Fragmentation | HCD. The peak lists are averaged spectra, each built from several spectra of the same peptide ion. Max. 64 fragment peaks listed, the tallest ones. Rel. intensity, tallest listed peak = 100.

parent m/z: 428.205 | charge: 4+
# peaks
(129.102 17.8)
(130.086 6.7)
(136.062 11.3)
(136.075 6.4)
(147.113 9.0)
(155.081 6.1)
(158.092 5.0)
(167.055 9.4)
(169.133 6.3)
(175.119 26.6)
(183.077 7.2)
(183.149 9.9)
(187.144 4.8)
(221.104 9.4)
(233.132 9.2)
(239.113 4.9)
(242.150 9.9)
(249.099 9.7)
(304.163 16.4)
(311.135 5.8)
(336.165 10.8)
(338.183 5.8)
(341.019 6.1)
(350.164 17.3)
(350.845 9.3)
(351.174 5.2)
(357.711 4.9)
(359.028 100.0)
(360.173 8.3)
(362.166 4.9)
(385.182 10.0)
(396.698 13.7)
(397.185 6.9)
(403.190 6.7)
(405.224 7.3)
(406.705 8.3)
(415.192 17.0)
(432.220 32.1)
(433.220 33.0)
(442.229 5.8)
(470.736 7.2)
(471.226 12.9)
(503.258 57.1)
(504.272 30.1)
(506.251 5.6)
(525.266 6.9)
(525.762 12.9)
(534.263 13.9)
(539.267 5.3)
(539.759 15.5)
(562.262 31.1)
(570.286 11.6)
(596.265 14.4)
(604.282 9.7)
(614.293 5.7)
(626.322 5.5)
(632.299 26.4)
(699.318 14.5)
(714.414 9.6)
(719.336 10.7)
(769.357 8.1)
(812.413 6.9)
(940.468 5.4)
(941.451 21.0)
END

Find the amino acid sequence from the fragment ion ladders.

The neutral mass calculated from the precursor m/z 428.205 and charge 4+ is 1708.791 Da.

From a start of water plus a proton (19.018), the y ions read from the C-terminal end:
y1 175.119: +156.101 = R
y2 304.163: +129.044 = E
y3 432.220: +128.057 = Q
y4 503.258: +71.038 = A
y5 632.299: +129.041 = E
y6 769.357: +137.058 = H
From the last y ion to the whole peptide (MH+): 940.44 = residues not identified by this step

b series from the N-terminal end, starting value H+ (1.007):
b? 433.220: +432.213 = residues not identified by this step
b? 562.262: +129.042 = E
b? 699.318: +137.056 = H
b? 812.413: +113.095 = L/I
b? 941.451: +129.038 = tentatively E

These steps get as far as [432.213]EHL[129.038]HEAQER, leaving the gaps open. L = Leu or Ile.

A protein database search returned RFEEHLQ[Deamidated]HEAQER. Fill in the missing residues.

432.213: RFE, 432.212 by calculation
129.038: Q[Deamidated], 129.043 by calculation
The whole peptide comes to 1708.792 Da, against 1708.791 measured.

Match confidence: 0.99
Assignments: 503.258 = y4 | 433.220 = b3 | 432.220 = y3 | 562.262 = b4 | 175.119 = y1 | 632.299 = y5 | 941.451 = b7 | 350.164 = b5^2 | 415.192 = y3-NH3 | 304.163 = y2 | 539.759 = b8^2 | 699.318 = b5 | 534.263 = a4 | 471.226 = b7^2 | 385.182 = y6^2 | 604.282 = b9^2 | 406.705 = b6^2 | 360.173 = b8^3 | 769.357 = y6 | 405.224 = a3 | 812.413 = b6 | 403.190 = b9^3 | 614.293 = y5-H2O | 506.251 = y8^2 | 158.092 = y1-NH3